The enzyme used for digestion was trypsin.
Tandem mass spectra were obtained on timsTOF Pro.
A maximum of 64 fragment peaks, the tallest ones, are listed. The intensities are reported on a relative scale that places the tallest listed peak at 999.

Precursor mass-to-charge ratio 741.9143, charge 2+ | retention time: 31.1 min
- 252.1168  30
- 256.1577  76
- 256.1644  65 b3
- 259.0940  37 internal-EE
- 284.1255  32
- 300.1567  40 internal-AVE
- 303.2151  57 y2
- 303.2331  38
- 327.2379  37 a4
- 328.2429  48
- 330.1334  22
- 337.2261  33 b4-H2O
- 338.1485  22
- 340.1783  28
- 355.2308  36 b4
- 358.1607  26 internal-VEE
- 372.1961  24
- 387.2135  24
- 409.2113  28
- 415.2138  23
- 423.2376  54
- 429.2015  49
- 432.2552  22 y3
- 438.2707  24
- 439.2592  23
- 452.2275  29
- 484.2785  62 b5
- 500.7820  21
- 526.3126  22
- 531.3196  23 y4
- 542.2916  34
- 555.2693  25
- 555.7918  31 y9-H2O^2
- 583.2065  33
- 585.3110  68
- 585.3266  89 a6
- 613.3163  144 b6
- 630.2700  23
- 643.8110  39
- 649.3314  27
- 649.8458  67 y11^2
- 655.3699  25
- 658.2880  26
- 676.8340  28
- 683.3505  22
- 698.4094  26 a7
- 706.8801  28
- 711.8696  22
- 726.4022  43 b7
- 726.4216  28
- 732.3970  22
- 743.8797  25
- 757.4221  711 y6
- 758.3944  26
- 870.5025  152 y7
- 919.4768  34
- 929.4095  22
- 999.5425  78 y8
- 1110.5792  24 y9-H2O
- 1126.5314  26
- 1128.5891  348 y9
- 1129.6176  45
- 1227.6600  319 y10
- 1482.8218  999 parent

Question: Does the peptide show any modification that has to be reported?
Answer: Nope.

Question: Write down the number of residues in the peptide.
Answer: Number of residues: 13.

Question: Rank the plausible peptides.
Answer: ALAVEELPEVEKR
Confidence: 99%